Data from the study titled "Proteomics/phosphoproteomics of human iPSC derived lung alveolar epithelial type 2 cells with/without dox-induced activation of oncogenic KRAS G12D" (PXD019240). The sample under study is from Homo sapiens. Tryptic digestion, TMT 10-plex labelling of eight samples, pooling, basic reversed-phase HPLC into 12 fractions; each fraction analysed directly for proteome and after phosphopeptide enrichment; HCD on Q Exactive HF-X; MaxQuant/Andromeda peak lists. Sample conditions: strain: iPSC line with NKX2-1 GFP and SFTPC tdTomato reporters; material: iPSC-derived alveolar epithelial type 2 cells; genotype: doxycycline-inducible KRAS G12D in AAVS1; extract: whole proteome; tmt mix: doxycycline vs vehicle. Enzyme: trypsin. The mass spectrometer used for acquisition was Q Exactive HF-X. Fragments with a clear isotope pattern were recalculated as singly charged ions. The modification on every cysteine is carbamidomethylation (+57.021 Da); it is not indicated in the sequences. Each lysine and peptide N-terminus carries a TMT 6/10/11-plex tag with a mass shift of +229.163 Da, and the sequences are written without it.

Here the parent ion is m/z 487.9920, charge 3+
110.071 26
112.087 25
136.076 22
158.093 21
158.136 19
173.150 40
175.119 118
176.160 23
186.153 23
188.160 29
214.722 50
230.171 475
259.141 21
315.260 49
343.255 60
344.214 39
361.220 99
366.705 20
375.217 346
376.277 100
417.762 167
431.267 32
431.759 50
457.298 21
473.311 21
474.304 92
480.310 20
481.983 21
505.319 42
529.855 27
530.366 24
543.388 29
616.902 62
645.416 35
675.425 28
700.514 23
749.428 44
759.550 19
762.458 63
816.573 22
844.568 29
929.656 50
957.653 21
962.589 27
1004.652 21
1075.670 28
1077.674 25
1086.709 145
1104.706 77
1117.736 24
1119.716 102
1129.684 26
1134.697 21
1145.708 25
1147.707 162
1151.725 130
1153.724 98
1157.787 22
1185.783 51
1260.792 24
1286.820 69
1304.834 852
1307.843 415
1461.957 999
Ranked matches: {"IKSGLEK": "fairly confident, 90%"}
Elemental formula: C58[13C]12H123N12[15N]3O17
Calculated mass: 1460.9535 Da
Mass error: +0.5 ppm
Share of listed intensity explained: 35%
Source protein: Activating signal cointegrator 1 (TRIP4, Q15650)
Organism: Homo sapiens
Measured neutral mass: 1460.954 Da
Residues the ladder does not order: none
Peak annotations: tag ion = 230.17; a1+ = 315.26; b1+ = 343.26; y1+ = 376.28; y2+ = 505.32; y4+ = 675.43; b2+ = 700.51; a3+ = 759.55; y5+ = 762.46; a4+ = 816.57; b4+ = 844.57; a5+ = 929.66; b5+ = 957.65; y6+ = 1119.72; prec+ = 1461.96